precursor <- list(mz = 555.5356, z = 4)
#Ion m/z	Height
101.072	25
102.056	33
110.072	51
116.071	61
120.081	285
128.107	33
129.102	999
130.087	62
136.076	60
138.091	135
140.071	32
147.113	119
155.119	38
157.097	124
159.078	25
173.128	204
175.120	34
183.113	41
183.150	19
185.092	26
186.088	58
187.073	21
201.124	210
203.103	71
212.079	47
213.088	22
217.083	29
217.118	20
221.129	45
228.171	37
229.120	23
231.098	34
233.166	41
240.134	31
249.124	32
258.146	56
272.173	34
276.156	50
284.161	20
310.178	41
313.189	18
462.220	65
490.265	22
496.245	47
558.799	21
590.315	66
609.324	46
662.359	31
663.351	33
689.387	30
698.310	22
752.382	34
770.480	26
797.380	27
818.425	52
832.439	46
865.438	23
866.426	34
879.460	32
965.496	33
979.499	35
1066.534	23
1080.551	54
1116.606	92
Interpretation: GVE[Methyl]ERPDGVTVTFEVKGEEK
Est. probability: 30%
Other possibilities: GVEE[Methyl]RPDGVTVTFEVKGEEK (prob. 30%); GVEER[Methyl]PDGVTVTFEVKGEEK (prob. 15%); GVEERPD[Methyl]GVTVTFEVKGEEK (prob. 15%)
Taxon: Bacillus subtilis; Measured neutral mass: 2218.113 Da
Fragment annotation, taking the likeliest candidate:
- y1, 147.113
- y2, 276.156
- y3²⁺, 203.103
- y4, 462.220
- y5, 590.315
- y6, 689.387
- y7, 818.425
- y8, 965.496
- y9, 1066.534
- b2, 157.097
- b7, 797.380
- b16²⁺, 879.460
- y1-NH3, 130.087
- y2-H2O, 258.146
- a2, 129.102
- internal GE-CO, 159.078
- internal VT-CO, 173.128
- internal VT-H2O, 183.113
- internal PD-CO, 185.092
- internal GE, 187.073
- internal VT, 201.124
- internal PD, 213.088
- internal TF-CO, 221.129
- internal VK, 228.171
- internal EV, 229.120
- internal TF, 249.124
- immonium E, 102.056
- immonium F, 120.081

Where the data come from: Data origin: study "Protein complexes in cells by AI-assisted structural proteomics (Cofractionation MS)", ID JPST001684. Species of origin: Bacillus subtilis subsp. subtilis str. 168. Sample details: strain: 168. The sample was digested using trypsin. These spectra were measured on Q Exactive.